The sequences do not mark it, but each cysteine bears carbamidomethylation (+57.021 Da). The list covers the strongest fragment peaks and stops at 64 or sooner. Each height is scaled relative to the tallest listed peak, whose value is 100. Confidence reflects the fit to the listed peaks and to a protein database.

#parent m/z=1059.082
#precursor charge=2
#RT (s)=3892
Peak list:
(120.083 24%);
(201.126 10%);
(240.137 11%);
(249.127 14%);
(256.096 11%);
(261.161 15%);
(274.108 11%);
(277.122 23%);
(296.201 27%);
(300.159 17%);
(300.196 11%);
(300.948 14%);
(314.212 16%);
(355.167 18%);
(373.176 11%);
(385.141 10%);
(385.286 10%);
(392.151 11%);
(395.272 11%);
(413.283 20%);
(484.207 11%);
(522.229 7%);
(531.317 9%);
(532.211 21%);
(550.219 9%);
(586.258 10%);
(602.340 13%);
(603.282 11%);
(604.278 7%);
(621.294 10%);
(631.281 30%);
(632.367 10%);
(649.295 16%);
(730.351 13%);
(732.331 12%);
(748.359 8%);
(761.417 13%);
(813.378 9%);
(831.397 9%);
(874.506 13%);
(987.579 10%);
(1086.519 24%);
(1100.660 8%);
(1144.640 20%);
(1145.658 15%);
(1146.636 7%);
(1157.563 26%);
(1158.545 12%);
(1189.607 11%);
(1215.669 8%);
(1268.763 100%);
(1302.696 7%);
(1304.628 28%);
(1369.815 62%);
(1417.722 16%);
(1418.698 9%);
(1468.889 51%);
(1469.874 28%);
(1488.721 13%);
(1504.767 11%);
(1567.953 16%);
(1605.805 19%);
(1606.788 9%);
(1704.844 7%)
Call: FEDGTVVTPALLIETGVIS[+27.9949]K (prob. 0.80) / none of these (prob. 0.20)
Ion assignments: 531.317: y(5), 632.367: y(6), 761.417: y(7), 874.506: y(8), 987.579: y(9), 1100.660: y(10), 1268.763: y(12), 1369.815: y(13), 1468.889: y(14), 1567.953: y(15), 277.122: b(2), 392.151: b(3), 550.219: b(5), 649.295: b(6), 748.359: b(7), 532.211: b(5)-H2O, 631.281: b(6)-H2O, 730.351: b(7)-H2O, 831.397: b(8)-H2O, 249.127: a(2), 522.229: a(5), 621.294: a(6), 201.126: int. TV, 256.096: int. DGT-H2O, 274.108: int. DGT, 300.196: int. TVV, 373.176: int. DGTV, 395.272: int. PALL, 120.083: F immonium

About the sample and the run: Conditions of this sample: material: bacterial cells; medium: meat simulation medium; time: exponential growth phase. For digestion, trypsin was used. Instrument: Q Exactive HF-X (fragmentation by HCD).